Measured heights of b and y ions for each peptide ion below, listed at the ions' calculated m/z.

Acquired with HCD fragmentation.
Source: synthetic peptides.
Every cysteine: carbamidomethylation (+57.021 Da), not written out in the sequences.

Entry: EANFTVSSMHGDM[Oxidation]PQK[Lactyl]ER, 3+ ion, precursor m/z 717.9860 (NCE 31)
175.1190 29 y1
201.0870 35 b2
304.1616 17 y2
315.1299 38 b3
438.7158 3 y6^2
462.1983 4 b4
504.2776 12 y3
563.2460 3 b5
593.2695 59 y9^2
632.3362 3 y4
638.7668 1 b12^2
658.7897 8 y10^2
702.3057 21 y11^2
712.2845 1 b13^2
729.3890 50 y5
745.8218 70 y12^2
795.3560 66 y13^2
845.8798 100 y14^2
876.4244 15 y6
919.4140 16 y15^2
924.8982 6 b16^2
967.4189 2 b9
976.4355 6 y16^2
991.4513 11 y7
1011.9540 5 y17^2
1048.4728 38 y8
1185.5317 13 y9
1403.6042 1 y11
1490.6362 5 y12
1690.7523 1 y14

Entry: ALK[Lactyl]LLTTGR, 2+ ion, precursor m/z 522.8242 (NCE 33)
175.1190 20 y1
185.1284 10 b2
232.1404 6 y2
333.1881 9 y3
385.2445 48 b3
430.7636 9 y7^2
434.2358 38 y4
498.3286 6 b4
547.3198 78 y5
660.4039 100 y6
860.5200 59 y7

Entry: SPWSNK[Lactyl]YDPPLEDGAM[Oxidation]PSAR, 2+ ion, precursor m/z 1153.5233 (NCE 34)
175.1190 42 y1
185.0921 20 b2
371.1714 35 b3
430.2408 51 y4
458.2034 11 b4
705.3348 27 y7
772.3624 14 b6
1256.5940 100 y12

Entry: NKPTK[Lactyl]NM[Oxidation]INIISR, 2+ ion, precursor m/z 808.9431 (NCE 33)
175.1190 29 y1
243.1452 20 b2
262.1510 32 y2
375.2350 26 y3
488.3191 7 y4
602.3621 31 y5
687.8741 100 y11^2
715.4461 27 y6
751.9216 9 y12^2
862.4815 17 y7
976.5244 42 y8
1176.6405 12 y9
1277.6882 15 y10
1374.7410 98 y11

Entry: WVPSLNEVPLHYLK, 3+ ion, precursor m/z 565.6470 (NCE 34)
147.1128 17 y1
260.1969 9 y2
280.6632 2 y4^2
286.1550 17 b2
385.7316 8 y6^2
423.2602 16 y3
560.3191 17 y4
613.3506 3 y10^2
673.4032 7 y5
697.3668 4 b6
705.3930 16 y12^2
770.4559 100 y6
869.5244 14 y7
998.5670 10 y8
1112.6099 22 y9
1225.6940 8 y10
1312.7260 9 y11

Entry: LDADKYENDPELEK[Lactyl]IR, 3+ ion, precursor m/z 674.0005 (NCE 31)
175.1190 100 y1
229.1183 57 b2
288.2030 20 y2
300.1554 12 b3
365.7265 2 y5^2
415.1823 8 b4
418.1953 7 b7^2
478.7742 28 y7^2
488.3191 29 y3
536.2877 7 y8^2
543.2773 6 b5
581.2566 5 b10^2
593.3091 2 y9^2
617.3617 53 y4
706.3406 14 b6
730.4457 49 y5
835.3832 14 b7
859.4883 18 y6
896.4416 2 y14^2
949.4261 12 b8
953.9551 11 y15^2
956.5411 39 y7
1064.4531 19 b9
1161.5059 3 b10
1185.6110 6 y9
1290.5485 3 b11
1403.6326 3 b12
1477.7169 2 y11

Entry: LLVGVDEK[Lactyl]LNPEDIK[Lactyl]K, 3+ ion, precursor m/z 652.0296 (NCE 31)
147.1128 34 y1
227.1754 56 b2
326.2438 11 b3
347.2289 39 y2
383.2653 10 b4
401.2213 65 y6^2
460.3130 12 y3
463.7633 2 b8^2
482.3337 6 b5
514.7848 2 y8^2
575.3399 17 y4
597.3607 7 b6
690.3745 2 b12^2
704.3825 11 y5
801.4352 100 y6
915.4782 29 y7
926.5193 13 b8
1028.5623 11 y8
1228.6783 5 y9
1357.7209 1 y10
1472.7479 1 y11

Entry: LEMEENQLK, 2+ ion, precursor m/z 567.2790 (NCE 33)
147.1128 13 y1
243.1339 51 b2
260.1969 7 y2
374.1744 1 b3
388.2554 4 y3
446.2157 2 y7^2
502.2984 14 y4
503.2170 1 b4
631.3409 21 y5
746.3026 2 b6
760.3835 33 y6
891.4241 100 y7
1020.4666 22 y8

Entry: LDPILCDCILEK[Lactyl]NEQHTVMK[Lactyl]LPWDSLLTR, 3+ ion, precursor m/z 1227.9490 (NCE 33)
175.1190 89 y1
229.1183 45 b2
276.1666 18 y2
326.1711 70 b3
439.2551 31 b4
589.3668 49 y5
704.3937 50 y6
716.3868 24 y11^2
987.5258 100 y8
1100.6099 23 y9
1431.7665 33 y11
1631.8826 24 y13

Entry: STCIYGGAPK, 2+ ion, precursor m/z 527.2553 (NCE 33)
147.1128 6 y1
189.0870 19 b2
244.1656 72 y2
296.6581 1 y6^2
315.2027 6 y3
349.1176 13 b3
372.2242 7 y4
429.2456 38 y5
433.2155 6 y8^2
462.2017 2 b4
483.7393 2 y9^2
592.3090 100 y6
705.3930 47 y7
865.4236 52 y8
966.4713 1 y9

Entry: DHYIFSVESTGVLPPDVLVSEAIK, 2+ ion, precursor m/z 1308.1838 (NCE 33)
147.1128 5 y1
253.0931 61 b2
260.1969 3 y2
331.2340 3 y3
416.1565 100 b3
460.2766 3 y4
529.2405 43 b4
547.3086 13 y5
646.3770 8 y6
676.3090 18 b5
759.4611 6 y7
763.3409 8 b6
858.5295 6 y8
862.4094 5 b7
973.5565 3 y9
991.4520 11 b8
1070.6093 5 y10
1078.4840 5 b9
1167.6620 54 y11
1236.5531 5 b11
1280.7460 9 y12
1335.6216 10 b12
1436.8359 4 y14
1448.7056 9 b13
1537.8835 2 y15
1624.9156 3 y16
1753.9583 2 y17

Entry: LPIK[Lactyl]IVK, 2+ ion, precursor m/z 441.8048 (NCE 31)
147.1128 29 y1
211.1441 21 b2
246.1812 7 y2
324.2282 9 b3
359.2653 9 y3
385.2627 100 y6^2
524.3442 14 b4
559.3813 22 y4
637.4283 6 b5
672.4655 21 y5
736.4968 1 b6
769.5182 36 y6

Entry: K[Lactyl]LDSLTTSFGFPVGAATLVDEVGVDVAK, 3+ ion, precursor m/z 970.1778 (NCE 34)
147.1128 36 y1
218.1499 58 y2
314.2074 48 b2
317.2183 43 y3
429.2344 56 b3
432.2453 61 y4
516.2664 26 b4
531.3137 17 y5
561.7875 6 b10^2
588.3351 100 y6
629.3505 16 b5
683.8481 4 b12^2
687.4036 32 y7
730.3981 10 b6
816.4462 36 y8
831.4458 8 b7
883.4540 8 b17^2
918.4778 16 b8
931.4731 82 y9
1030.5415 91 y10
1122.5677 17 b10
1143.6256 31 y11
1244.6732 35 y12
1269.6361 13 b11
1315.7103 28 y13
1443.7689 22 y15
1639.8901 16 y17